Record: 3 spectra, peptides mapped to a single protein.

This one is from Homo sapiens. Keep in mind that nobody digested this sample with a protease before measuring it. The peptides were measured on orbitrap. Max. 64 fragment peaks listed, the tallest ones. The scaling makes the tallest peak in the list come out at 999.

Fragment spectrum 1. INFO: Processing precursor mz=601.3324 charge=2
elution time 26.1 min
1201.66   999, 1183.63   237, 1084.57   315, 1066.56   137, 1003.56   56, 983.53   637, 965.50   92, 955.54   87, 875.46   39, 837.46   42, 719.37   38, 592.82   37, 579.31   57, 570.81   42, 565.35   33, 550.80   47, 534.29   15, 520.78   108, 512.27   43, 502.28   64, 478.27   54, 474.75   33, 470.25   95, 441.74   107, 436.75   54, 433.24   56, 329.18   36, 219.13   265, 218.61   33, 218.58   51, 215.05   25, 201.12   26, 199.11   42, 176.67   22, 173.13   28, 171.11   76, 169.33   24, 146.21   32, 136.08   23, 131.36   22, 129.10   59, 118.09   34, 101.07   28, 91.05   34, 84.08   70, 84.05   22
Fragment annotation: 1201.66 (precursor); 983.53 (b9); 1084.57 (b10); 219.13 (y2); 1066.56 (b10-H2O); 965.50 (b9-H2O); 171.11 (a2); 84.08 (immonium K-NH3); 502.28 (y9++); 1003.56 (y9); 550.80 (y10++); 199.11 (b2); 837.46 (b8-H2O); 875.46 (y8); 719.37 (y7); 592.82 (precursor-NH3++); 329.18 (y3-H2O); 118.09 (y1); 101.07 (immonium Q); 201.12 (y2-H2O); 84.05 (immonium Q-NH3); 534.29 (b10-NH3++)
Sequence: TPKRPSTSQTV, probability 99%

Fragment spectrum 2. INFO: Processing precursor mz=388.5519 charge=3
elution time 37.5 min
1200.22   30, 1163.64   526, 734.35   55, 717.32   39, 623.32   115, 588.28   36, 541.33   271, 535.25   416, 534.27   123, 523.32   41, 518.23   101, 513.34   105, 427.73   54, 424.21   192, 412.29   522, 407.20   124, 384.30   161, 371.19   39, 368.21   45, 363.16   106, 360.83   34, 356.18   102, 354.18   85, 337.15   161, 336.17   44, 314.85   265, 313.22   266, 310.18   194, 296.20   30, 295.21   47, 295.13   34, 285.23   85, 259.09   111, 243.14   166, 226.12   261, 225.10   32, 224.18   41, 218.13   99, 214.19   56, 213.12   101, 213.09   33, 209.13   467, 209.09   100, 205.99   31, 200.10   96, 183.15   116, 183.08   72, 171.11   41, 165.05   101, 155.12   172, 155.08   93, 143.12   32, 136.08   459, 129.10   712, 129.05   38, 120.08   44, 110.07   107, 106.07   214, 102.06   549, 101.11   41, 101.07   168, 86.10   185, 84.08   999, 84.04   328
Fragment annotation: 84.08 (immonium K-NH3); 102.06 (immonium E); 1163.64 (precursor); 412.29 (b4); 136.08 (immonium Y); 535.25 (y4-NH3); 541.33 (b5); 313.22 (b3); 310.18 (y2); 424.21 (y3); 86.10 (immonium L/I); 101.07 (immonium Q); 407.20 (y3-NH3); 534.27 (y4-H2O); 623.32 (y5); 513.34 (a5); 285.23 (a3); 214.19 (a2); 734.35 (y6-H2O); 295.21 (b3-H2O); 523.32 (b5-H2O); 224.18 (b2-H2O); 101.11 (a1); 371.19 (internal-AVEA); 296.20 (b3-NH3)
Sequence: KIAVEAQNKY, probability 99%

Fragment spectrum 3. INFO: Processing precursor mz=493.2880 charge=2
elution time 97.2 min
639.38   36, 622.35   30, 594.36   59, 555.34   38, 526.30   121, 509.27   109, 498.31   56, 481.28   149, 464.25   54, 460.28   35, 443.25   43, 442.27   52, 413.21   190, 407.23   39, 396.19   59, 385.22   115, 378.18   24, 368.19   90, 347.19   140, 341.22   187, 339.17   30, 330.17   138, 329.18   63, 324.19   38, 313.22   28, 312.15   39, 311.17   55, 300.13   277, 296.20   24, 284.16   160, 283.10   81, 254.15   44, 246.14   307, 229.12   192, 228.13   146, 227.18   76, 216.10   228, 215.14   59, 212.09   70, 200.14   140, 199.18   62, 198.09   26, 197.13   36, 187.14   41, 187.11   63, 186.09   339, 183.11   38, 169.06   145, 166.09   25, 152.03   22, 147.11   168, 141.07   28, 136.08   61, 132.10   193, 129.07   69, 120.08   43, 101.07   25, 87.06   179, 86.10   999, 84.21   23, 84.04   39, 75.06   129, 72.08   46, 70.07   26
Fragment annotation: 86.10 (immonium L/I); 186.09 (b2); 246.14 (y2); 300.13 (b3); 216.10 (internal-TN); 132.10 (y1); 229.12 (y2-NH3); 413.21 (b4); 341.22 (internal-NLL); 87.06 (immonium N); 228.13 (y2-H2O); 169.06 (b2-NH3); 347.19 (y3); 330.17 (y3-NH3); 526.30 (b5); 385.22 (a4); 509.27 (b5-NH3); 283.10 (b3-NH3); 227.18 (internal-LL); 329.18 (y3-H2O); 199.18 (internal-LL-CO); 215.14 (internal-LT); 396.19 (b4-NH3); 498.31 (a5); 442.27 (y4-H2O); 443.25 (y4-NH3); 187.14 (internal-LT-CO); 84.04 (immonium Q-NH3); 555.34 (y5-H2O); 197.13 (internal-LT-H2O); 639.38 (b6); 460.28 (y4); 622.35 (b6-NH3); 198.09 (internal-TN-H2O); 101.07 (immonium Q)
Sequence: GQNLLLTNL, probability 99%

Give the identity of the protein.
Nucleoprotein TPR (TPR, P12270).